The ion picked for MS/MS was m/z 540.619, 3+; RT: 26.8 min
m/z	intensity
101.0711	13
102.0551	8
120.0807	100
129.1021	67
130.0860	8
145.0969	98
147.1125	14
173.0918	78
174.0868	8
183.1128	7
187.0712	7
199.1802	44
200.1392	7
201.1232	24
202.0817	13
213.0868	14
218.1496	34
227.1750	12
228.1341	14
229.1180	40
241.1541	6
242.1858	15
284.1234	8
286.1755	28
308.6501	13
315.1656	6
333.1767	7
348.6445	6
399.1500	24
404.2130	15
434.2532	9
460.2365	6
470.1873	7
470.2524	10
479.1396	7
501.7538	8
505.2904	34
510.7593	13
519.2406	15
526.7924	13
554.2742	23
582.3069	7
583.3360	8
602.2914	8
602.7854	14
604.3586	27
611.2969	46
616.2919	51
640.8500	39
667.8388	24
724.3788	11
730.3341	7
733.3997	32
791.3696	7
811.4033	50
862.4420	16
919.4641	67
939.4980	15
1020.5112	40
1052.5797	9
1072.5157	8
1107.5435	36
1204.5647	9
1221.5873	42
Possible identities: {"TALINSTGEEVAMRK": "high"}
Bond coverage: 12 of 14; Organism: Homo sapiens; Neutral mass: 1618.835 Da; Residues whose order the peaks leave open: T1-A2, M13-R14
What each peak is: 147.11 y1, 434.25 y3, 505.29 y4, 604.36 y5, 733.40 y6, 862.44 y7, 919.46 y8, 460.24 y8 2+, 1020.51 y9, 510.76 y9 2+, 1107.54 y10, 554.27 y10 2+, 1221.59 y11, 611.30 y11 2+, 667.84 y12 2+, 724.38 y13 2+, 173.09 b2, 286.18 b3, 129.10 y1-H2O, 130.09 y1-NH3, 501.75 y9-H2O 2+, 1204.56 y11-NH3, 602.29 y11-H2O 2+, 602.79 y11-NH3 2+, 145.10 a2, 174.09 int. NS-CO, 187.07 int. GE, 199.18 int. LI-CO, 200.14 int. IN-CO, 202.08 int. NS, 227.18 int. LI, 228.13 int. IN, 315.17 int. INS, 102.06 immonium E
Probable co-eluting peptide: VELKGTVRPANDFNPDADAK [z=4] - 218.15 y2, 229.12 b2, 333.18 y3, 404.21 y4, 519.24 y5, 616.29 y6, 730.33 y7

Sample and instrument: Material from Homo sapiens was analysed. The sample: material: right atrium biopsy; clinical group: mitral valve regurgitation; fraction: 4. The digest was prepared with trypsin. Mass spectrometer: Q Exactive. Fragmentation method: HCD.